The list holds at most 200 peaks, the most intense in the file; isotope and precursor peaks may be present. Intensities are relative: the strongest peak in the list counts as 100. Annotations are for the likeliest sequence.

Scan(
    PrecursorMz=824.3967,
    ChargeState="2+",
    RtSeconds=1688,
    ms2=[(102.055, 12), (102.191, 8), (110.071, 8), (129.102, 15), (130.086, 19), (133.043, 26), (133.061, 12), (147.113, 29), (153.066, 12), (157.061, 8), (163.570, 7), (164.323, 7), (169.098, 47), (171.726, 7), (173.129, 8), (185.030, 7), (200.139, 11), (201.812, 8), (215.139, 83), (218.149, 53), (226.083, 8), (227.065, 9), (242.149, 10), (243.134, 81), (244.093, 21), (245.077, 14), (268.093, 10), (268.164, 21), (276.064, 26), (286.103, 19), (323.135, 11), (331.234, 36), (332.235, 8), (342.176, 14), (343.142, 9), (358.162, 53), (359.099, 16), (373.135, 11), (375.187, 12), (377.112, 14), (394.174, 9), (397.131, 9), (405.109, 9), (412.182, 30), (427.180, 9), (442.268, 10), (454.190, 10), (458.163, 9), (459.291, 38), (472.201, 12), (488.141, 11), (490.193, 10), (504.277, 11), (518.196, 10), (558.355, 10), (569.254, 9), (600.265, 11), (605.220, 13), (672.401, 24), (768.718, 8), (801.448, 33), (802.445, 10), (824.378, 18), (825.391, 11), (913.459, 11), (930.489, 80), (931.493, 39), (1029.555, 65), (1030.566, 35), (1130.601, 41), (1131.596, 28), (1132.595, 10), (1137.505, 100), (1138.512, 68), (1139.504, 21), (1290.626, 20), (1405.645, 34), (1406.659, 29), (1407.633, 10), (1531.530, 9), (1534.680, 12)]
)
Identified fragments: 215.139 -> a2 | 243.134 -> b2 | 930.489 -> y8 | 1029.555 -> y9 | 218.149 -> y2 | 358.162 -> b3 | 1130.601 -> y10 | 931.493 -> y8 13C | 459.291 -> y4 | 331.234 -> y3 | 1030.566 -> y9 13C | 1405.645 -> y12 | 801.448 -> y7 | 147.113 -> y1 | 1406.659 -> y12 13C | 1131.596 -> y10 13C | 276.064 -> internal DC(+57.02) | 133.043 -> C(cam) immonium | 672.401 -> y6 | 244.093 -> internal EN | 1290.626 -> y11 | 130.086 -> y1-NH3 | 359.099 -> internal DC(+57.02)T-H2O | 129.102 -> y1-H2O | 342.176 -> internal NVQ | 245.077 -> internal ED | 377.112 -> internal DC(+57.02)T | 472.201 -> internal VEEN | 1534.680 -> y13 | 102.055 -> E immonium | 373.135 -> internal EEN | 200.139 -> y2-H2O | 913.459 -> y8-NH3 | 442.268 -> y4-NH3 | 558.355 -> y5 | 242.149 -> internal QI | 518.196 -> b4 | 490.193 -> a4 | 1132.595 -> y10 13C2 | 802.445 -> y7 13C | 227.065 -> internal ED-H2O | 405.109 -> internal EDC(+57.02) | 226.083 -> internal EN-H2O | 332.235 -> y3 13C
First choice: IEDC(+57.02)TVEENVQIAK (99%)
Molecular formula: C68H114N18O27S
Theoretical neutral mass: 1646.7822 Da
Mass error: -2.0 ppm
Explained intensity: 66%
Backbone bonds with an ion: 13 of 13

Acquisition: Proteolytic enzyme: trypsin. MS instrument: Q Exactive HF | fragmentation: HCD.